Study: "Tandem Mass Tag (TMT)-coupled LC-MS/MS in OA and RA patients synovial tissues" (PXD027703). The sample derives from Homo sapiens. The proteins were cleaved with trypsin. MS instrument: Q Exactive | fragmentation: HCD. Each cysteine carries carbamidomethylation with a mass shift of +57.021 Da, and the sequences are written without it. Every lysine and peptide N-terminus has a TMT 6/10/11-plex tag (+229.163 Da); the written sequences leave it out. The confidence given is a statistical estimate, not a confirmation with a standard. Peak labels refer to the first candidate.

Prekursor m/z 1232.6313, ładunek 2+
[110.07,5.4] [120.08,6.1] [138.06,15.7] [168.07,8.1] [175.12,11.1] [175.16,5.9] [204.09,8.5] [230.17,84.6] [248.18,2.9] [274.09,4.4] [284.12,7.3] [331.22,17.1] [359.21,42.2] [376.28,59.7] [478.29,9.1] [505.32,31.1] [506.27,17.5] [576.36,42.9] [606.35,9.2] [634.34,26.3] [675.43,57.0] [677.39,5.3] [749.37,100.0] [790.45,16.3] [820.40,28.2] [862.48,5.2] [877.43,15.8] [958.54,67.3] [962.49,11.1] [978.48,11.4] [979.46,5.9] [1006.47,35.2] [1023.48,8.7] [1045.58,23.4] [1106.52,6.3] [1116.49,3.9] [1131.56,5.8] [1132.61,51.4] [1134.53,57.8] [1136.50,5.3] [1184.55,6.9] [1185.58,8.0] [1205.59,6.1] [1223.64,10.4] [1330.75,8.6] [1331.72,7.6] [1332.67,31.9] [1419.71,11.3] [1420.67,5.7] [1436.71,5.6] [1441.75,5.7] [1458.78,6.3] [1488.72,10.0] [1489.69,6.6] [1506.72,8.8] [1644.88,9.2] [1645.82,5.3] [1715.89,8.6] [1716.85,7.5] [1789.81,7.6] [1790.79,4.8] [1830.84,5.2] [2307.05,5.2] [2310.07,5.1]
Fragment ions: 120.08 is imm F; 230.17 is whole tag; 284.12 is int. PAD; 331.22 is a1; 359.21 is b1; 376.28 is y1; 478.29 is a2; 505.32 is y2; 576.36 is y3; 606.35 is a3; 634.34 is b3; 675.43 is y4; 749.37 is b4; 790.45 is y5; 820.40 is b5; 877.43 is b6; 958.54 is y7; 978.48 is a7; 1006.47 is b7; 1045.58 is y8; 1132.61 is y9; 1134.53 is b8; 1223.64 is parent-18^2; 1330.75 is y11; 1332.67 is b10; 1419.71 is b11; 1488.72 is b12-18; 1506.72 is b12; 1644.88 is y14; 1715.89 is y15
Proposed sequence: EFQDAGEQVVSSPADVAEK
Confidence: 0.99
Calculated mass: 2463.2535 Da
Explained intensity: 79%
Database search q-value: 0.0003
Protein's organism: Homo sapiens
Neutral mass: 2463.248 Da
Residues the ladder does not order: F2-Q3, P13-A14